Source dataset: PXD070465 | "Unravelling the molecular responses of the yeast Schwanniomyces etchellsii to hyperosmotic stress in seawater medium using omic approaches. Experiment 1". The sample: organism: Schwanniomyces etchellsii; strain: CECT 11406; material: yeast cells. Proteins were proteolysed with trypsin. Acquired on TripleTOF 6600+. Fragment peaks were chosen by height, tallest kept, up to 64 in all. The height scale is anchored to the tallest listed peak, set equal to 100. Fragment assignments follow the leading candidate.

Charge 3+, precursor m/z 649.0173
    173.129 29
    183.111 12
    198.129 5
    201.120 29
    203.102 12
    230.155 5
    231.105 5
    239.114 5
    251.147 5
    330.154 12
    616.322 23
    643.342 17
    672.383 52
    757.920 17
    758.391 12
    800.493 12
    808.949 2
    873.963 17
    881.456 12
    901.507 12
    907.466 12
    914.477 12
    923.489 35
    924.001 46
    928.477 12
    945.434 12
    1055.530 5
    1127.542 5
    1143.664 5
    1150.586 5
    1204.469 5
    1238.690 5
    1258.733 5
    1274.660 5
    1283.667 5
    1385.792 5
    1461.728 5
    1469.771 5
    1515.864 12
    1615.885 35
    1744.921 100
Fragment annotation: 672.383 is y5 | 1143.664 is y9 | 1385.792 is y11 +EL | 757.920 is y12++ +E | 1615.885 is y13 +T | 1744.921 is y14 +E | 923.489 is y15++ +T | 201.120 is b2 +VT | 914.477 is y15-H2O++ | 183.111 is b2-H2O | 173.129 is a2 | 643.342 is precursor-NH3+++
Best match: VTETEELNKTKPLWTR
Assignment confidence: 99%
Modifications: none
Error: -0.8 ppm
Order taken from the database: E6-L7, N8-K11, P12-R16